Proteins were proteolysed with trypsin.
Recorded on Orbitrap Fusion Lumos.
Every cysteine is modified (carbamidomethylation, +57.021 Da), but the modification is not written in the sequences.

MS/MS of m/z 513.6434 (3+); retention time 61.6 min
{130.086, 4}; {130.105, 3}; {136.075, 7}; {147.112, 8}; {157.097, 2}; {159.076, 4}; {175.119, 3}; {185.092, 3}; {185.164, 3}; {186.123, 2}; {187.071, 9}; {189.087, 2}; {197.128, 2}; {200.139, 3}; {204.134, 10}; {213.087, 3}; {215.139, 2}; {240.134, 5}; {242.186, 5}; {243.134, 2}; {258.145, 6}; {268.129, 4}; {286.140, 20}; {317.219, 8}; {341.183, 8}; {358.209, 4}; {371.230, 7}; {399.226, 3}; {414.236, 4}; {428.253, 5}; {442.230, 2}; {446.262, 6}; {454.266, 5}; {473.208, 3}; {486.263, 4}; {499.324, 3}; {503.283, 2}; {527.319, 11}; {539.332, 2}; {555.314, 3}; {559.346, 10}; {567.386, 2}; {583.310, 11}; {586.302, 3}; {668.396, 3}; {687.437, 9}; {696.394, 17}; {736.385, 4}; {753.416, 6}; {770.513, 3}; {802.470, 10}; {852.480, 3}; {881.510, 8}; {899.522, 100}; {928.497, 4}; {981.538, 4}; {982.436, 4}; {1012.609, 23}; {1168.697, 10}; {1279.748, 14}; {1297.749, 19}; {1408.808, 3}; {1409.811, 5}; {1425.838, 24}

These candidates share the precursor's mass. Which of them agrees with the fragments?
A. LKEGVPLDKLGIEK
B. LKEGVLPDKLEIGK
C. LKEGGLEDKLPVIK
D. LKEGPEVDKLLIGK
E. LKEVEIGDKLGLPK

Option B: LKEGVLPDKLEIGK.

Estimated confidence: 99%
Matched peaks: {"130.086": "y1-17", "147.112": "y1", "157.097": "GV internal", "159.076": "EG-28 internal", "185.092": "PD-28 internal", "186.123": "y2-18", "187.071": "EG internal", "204.134": "y2", "213.087": "PD internal", "215.139": "LE-28 internal", "240.134": "KE-18 internal", "242.186": "b2", "243.134": "LE internal", "258.145": "KE internal", "268.129": "EGV-18 internal", "286.140": "EGV internal", "317.219": "y3", "341.183": "PDK internal", "371.230": "b3", "399.226": "EGVL internal", "414.236": "KEGV internal", "428.253": "b4", "446.262": "y4", "454.266": "LPDK internal", "499.324": "a5", "527.319": "b5", "559.346": "y5", "583.310": "PDKLE internal", "668.396": "b12^2", "687.437": "y6", "696.394": "PDKLEI internal", "802.470": "y7", "852.480": "b8", "881.510": "y8-18", "899.522": "y8", "1012.609": "y9", "1168.697": "y11", "1279.748": "y12-18", "1297.749": "y12", "1408.808": "y13-17", "1425.838": "y13"}